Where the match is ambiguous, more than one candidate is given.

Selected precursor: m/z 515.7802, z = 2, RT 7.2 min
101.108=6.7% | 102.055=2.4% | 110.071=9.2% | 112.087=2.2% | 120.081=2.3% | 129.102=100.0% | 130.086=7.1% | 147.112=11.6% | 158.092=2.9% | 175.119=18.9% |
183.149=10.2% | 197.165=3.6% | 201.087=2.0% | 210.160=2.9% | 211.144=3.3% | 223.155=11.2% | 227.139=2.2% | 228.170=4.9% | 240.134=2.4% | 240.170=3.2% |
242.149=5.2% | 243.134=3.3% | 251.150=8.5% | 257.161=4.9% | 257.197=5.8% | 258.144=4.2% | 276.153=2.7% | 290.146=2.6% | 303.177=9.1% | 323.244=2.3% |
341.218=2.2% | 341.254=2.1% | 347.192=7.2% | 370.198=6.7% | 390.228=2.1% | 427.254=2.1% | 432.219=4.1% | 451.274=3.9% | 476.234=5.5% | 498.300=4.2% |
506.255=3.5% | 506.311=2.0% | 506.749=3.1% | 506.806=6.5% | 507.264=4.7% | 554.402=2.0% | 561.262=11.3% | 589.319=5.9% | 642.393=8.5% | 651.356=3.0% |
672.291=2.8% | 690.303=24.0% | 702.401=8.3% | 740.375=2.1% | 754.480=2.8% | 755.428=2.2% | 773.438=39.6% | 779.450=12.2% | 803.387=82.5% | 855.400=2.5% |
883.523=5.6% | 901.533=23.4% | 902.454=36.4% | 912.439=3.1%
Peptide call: KVIEEEQR
Confidence in the match: 99%
Other candidates: nothing close
Mods: none
Elemental formula: C43H75N13O16
Calculated mass: 1029.5455 Da
Precursor mass error: +0.4 ppm
Cleavages seen: 7 of 7
Taxon: Homo sapiens
Order taken from the database: none
What each peak is:
175.119,y(1)
303.177,y(2)
432.219,y(3)
561.262,y(4)
690.303,y(5)
803.387,y(6)
902.454,y(7)
228.170,b(2)
341.254,b(3)
158.092,y(1)-NH3
672.291,y(5)-H2O
210.160,b(2)-H2O
211.144,b(2)-NH3
323.244,b(3)-H2O
227.139,b(4)-NH3^2+
101.108,a(1)
507.264,precursor-NH3^2+
102.055,E immonium
112.087,R-NH3 immonium
Further peaks fit a co-eluting peptide: KKALIEAEK, charge 2, m/z 515.32; its peaks: y(1) 147.112, b(2) 257.197, y(2) 276.153, y(3) 347.192, y(4) 476.234, b(5) 554.402, y(5) 589.319, y(6) 702.401, b(7) 754.480, y(7) 773.438, b(8) 883.523, y(8) 901.533

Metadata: The sample analysed here came from Homo sapiens. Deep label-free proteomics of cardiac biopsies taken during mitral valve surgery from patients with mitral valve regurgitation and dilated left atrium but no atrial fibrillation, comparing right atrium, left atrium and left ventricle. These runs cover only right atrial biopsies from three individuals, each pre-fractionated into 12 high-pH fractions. Digestion enzyme: trypsin. Fragment spectra were generated by HCD and measured on Q Exactive.